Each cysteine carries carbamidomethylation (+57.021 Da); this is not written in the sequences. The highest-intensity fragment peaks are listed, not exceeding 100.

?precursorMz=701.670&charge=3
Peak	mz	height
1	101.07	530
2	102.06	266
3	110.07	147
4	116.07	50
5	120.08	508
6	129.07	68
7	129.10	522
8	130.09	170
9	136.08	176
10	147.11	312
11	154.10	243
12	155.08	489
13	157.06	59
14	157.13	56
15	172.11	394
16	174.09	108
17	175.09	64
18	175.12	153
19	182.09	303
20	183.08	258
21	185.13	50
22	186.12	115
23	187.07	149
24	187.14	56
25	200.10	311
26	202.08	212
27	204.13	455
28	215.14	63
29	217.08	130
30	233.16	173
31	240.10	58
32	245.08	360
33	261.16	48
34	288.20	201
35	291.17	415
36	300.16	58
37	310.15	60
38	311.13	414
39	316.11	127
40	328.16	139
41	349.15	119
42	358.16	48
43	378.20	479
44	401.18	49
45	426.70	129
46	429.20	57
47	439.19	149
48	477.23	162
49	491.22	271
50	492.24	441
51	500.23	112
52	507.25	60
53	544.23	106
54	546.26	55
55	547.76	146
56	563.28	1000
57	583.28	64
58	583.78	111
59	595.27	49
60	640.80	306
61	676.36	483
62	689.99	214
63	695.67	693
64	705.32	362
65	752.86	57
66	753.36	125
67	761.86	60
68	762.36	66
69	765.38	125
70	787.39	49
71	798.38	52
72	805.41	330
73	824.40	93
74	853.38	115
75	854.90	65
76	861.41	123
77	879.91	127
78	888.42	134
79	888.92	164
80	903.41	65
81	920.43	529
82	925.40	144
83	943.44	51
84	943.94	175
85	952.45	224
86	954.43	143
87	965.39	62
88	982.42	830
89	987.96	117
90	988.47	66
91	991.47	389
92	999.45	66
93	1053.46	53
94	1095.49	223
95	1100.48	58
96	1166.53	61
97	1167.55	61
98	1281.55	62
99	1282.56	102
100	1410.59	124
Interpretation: QAQQE[Methyl]RDELADEIANSSGK [fair]
Neutral mass: 2101.988 Da
Annotated peaks: y6 = 563.28, b8-NH3 = 982.42, precursor-H2O³⁺ = 695.67, a1 = 101.07, y9 = 920.43, y1-H2O = 129.10, y7 = 676.36, y4 = 378.20, y2 = 204.13, y5 = 492.24, y3 = 291.17, b3-NH3 = 311.13, a2 = 172.11, y10 = 991.47, b12-H2O²⁺ = 705.32, int(DE) = 245.08, y8 = 805.41, y1 = 147.11, b2 = 200.10, b11-H2O²⁺ = 640.80, b2-H2O = 182.09, b8-H2O²⁺ = 491.22, immonium E = 102.06, b2-NH3 = 183.08, y17²⁺ = 952.45, int(NS) = 202.08, y17-NH3²⁺ = 943.94, y1-NH3 = 130.09, y16²⁺+i = 888.92, int(AD) = 187.07, b4-NH3 = 439.19, b9-H2O²⁺ = 547.76, b3 = 328.16, y16²⁺ = 888.42, int(DE-CO) = 217.08, b7-H2O²⁺ = 426.70, y16-NH3²⁺ = 879.91, int(ADE) = 316.11, b7-NH3 = 853.38, y2-H2O = 186.12, b8²⁺ = 500.23, b10-NH3²⁺ = 583.78, int(NS-CO) = 174.09, int(E[Methyl]RDE) = 544.23, y15²⁺ = 824.40, b13-NH3²⁺ = 762.36, b8 = 999.45, y9-NH3 = 903.41, b13-H2O²⁺ = 761.86, b3-H2O = 310.15, y14²⁺ = 752.86, int(DELA) = 429.20, int(LA-CO) = 157.13, y17-H2O²⁺ = 943.44, int(LA) = 185.13, int(RDE) = 401.18, y8-H2O = 787.39, int(DEL) = 358.16

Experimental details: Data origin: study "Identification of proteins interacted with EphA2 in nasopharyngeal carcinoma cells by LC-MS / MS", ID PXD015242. The sample was obtained from Homo sapiens. Sample details: strain: 5-8F nasopharyngeal carcinoma cell line; material: cell lysate; health: nasopharyngeal carcinoma; extract: anti-EphA2 co-immunoprecipitate, SDS-PAGE in-gel tryptic digest. Protease: trypsin. Instrument: Q Exactive, HCD.